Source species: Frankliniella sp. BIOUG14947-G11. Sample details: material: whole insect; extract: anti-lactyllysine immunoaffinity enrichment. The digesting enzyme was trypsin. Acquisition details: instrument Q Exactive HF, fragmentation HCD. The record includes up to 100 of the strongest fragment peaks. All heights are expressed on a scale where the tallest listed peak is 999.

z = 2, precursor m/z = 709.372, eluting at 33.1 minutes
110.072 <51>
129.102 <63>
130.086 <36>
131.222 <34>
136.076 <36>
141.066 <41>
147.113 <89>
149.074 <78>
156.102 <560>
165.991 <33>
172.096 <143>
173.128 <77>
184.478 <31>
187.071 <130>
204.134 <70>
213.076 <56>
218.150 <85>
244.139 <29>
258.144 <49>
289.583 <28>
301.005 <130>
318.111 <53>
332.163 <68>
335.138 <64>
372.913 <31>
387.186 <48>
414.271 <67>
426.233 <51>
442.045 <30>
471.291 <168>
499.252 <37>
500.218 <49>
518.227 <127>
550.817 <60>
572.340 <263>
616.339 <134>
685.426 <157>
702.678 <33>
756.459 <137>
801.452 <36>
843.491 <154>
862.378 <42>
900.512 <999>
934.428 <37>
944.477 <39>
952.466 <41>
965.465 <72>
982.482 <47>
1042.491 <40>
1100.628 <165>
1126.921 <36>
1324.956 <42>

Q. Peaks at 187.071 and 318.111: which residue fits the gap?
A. The interval measures 131.040 and matches methionine (M), residue mass 131.040.

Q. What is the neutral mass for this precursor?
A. Take the m/z, subtract 1.00728, multiply what remains by 2, and you get 1416.729 Da.

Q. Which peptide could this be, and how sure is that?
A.
#1 GEMK[Lactyl]GSAITGPVAK 0.90

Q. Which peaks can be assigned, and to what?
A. 900.51 -> y10 | 572.34 -> y6 | 471.29 -> y5 | 1100.63 -> y11 | 685.43 -> y7 | 843.49 -> y9 | 756.46 -> y8 | 616.34 -> y12^2 | 187.07 -> b2 | 518.23 -> b4 | 147.11 -> y1 | 218.15 -> y2 | 332.16 -> int MK[Lactyl] | 414.27 -> y4 | 129.10 -> y1-H2O | 550.82 -> y11^2 | 318.11 -> b3 | 258.14 -> int K[Lactyl]G | 500.22 -> b4-H2O | 130.09 -> y1-NH3

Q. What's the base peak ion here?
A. The ion observed at m/z 900.512 is y10. It represents the last 10 residues (GSAITGPVAK), charge 1+.

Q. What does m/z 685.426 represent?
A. That's y7 at m/z 685.426, in other words the last 7 residues (ITGPVAK), charge 1+.